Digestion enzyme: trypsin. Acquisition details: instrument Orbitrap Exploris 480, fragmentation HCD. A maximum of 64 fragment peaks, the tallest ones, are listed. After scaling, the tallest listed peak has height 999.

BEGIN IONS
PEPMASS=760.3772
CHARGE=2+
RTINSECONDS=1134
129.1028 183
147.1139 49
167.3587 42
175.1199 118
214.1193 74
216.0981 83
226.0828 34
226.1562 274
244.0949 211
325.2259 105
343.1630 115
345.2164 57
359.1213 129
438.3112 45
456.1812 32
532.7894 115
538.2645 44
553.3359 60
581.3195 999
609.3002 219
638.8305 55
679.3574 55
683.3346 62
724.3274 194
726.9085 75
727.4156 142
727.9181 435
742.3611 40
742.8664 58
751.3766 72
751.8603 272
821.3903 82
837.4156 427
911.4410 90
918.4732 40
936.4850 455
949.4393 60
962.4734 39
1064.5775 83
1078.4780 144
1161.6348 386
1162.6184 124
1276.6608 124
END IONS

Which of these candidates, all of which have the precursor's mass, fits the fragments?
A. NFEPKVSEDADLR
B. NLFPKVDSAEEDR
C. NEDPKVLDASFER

The answer is C, NEDPKVLDASFER. Matched b and y fragment ions: 1 for A, 1 for B and 17 for C.

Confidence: high
Fragment assignments:
* 175.1199 = y1+
* 216.0981 = a2+
* 226.0828 = b2-H2O+
* 226.1562 = int(PK)
* 244.0949 = b2+
* 325.2259 = int(PKV)
* 359.1213 = b3+
* 438.3112 = int(PKVL)
* 456.1812 = b4+
* 532.7894 = y9++
* 538.2645 = y4+
* 553.3359 = int(PKVLD)
* 581.3195 = y10++
* 609.3002 = y5+
* 638.8305 = y11++
* 683.3346 = b6+
* 724.3274 = y6+
* 751.3766 = prec-H2O++
* 751.8603 = prec-NH3++
* 837.4156 = y7+
* 911.4410 = b8+
* 918.4732 = y8-H2O+
* 936.4850 = y8+
* 1064.5775 = y9+
* 1161.6348 = y10+
* 1276.6608 = y11+